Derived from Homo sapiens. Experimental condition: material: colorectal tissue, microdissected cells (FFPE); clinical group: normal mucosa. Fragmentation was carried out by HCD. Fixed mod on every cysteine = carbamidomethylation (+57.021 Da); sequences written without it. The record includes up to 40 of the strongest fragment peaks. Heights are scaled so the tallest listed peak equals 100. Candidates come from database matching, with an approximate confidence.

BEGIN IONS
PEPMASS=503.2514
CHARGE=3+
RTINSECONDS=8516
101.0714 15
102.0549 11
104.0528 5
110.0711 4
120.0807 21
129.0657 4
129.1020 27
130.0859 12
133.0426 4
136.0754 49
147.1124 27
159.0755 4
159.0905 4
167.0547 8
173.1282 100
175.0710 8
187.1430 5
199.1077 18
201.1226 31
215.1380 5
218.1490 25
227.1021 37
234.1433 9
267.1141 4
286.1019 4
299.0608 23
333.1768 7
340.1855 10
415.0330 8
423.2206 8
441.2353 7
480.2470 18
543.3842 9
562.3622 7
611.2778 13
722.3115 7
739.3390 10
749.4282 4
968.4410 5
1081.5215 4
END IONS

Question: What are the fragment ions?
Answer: {"173.1282": "a2+", "227.1021": "internal PE", "201.1226": "b2+", "147.1124": "y1+", "129.1020": "y1-H2O+", "218.1490": "y2+", "120.0807": "imm(F)", "480.2470": "y4+", "199.1077": "internal PE-CO", "101.0714": "imm(Q)", "611.2778": "y5+", "130.0859": "y1-NH3+", "102.0549": "imm(E)", "340.1855": "internal PEL", "739.3390": "y6+", "722.3115": "y6-NH3+", "333.1768": "y3+", "441.2353": "internal PELT", "104.0528": "imm(M)", "968.4410": "y8+", "215.1380": "internal LT", "187.1430": "internal LT-CO", "1081.5215": "y9+"}

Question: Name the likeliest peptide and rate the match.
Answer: TVPELTQQMFDAK
Conf.: 99%
Other contenders: n/a

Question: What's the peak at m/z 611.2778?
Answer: At m/z 611.2778 the ion is y5+, which denotes the last 5 residues (MFDAK), charge 1+.